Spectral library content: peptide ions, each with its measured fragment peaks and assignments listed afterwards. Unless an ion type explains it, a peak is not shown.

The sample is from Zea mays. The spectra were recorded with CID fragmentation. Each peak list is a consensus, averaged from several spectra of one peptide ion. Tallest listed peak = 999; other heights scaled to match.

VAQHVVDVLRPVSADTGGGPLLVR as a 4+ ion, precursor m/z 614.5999
768.462; 999 (y8)
597.399; 945 (y5)
711.441; 828 (y7)
793.925; 696 (b15++)
500.347; 656 (y4)
387.265; 478 (y3)
654.420; 467 (y6)
700.893; 360 (b13++)
535.291; 357 (b5)
736.411; 349 (b14++)
436.224; 296 (b4)
749.383; 235 (b7)
299.203; 211 (y5++)
691.887; 210 (b13-H2O++)
929.980; 208 (b19++)
657.377; 196 (b12++)
869.509; 187 (y9)
634.357; 165 (b6)
559.316; 164 (b10++)
408.228; 155 (a4)
274.181; 123 (y2)
848.452; 115 (b8)
507.295; 114 (a5)
844.448; 112 (b16++)
739.399; 103 (y15-NH3++)
727.405; 101 (b14-H2O++)
Assignment confidence: 0.99

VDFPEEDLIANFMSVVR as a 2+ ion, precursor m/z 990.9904
810.398; 999 (y14++)
923.466; 891 (y8)
883.932; 407 (y15++)
852.431; 406 (y7)
1036.552; 387 (y9)
945.405; 370 (b8)
460.283; 230 (y4)
591.318; 218 (y5)
738.391; 179 (y6)
1058.488; 172 (b9)
832.325; 172 (b7)
697.338; 152 (internal PEEDLI)
981.972; 144 (parent-H2O++)
588.265; 143 (b5)
584.246; 142 (internal PEEDL)
1264.645; 86 (y11)
Assignment confidence: 0.99

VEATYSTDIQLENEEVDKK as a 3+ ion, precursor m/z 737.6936
992.465; 999 (y17++ 13C)
991.967; 716 (y17++)
956.444; 634 (y16++)
905.927; 366 (y15++)
824.887; 270 (y14++ 13C)
824.396; 258 (y14++)
1103.541; 241 (y9)
401.197; 199 (b4)
300.151; 191 (b3)
1056.484; 187 (y18++)
861.421; 182 (y7)
731.677; 171 (parent-H2O+++)
983.456; 154 (y17-NH3++)
467.166; 147 (internal YSTD)
201.120; 129 (a2)
672.847; 101 (y11++)
1047.473; 100 (y18-H2O++)
Assignment confidence: 0.99

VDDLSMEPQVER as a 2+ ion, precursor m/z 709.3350
975.443; 999 (y8)
628.333; 946 (y5)
330.121; 510 (b3)
888.410; 449 (y7)
757.371; 407 (y6)
512.223; 144 (b5-H2O)
530.233; 125 (b5)
790.328; 108 (b7)
1203.545; 96 (y10)
403.224; 89 (y3)
772.305; 83 (b7-H2O)
661.287; 77 (b6)
Assignment confidence: 0.99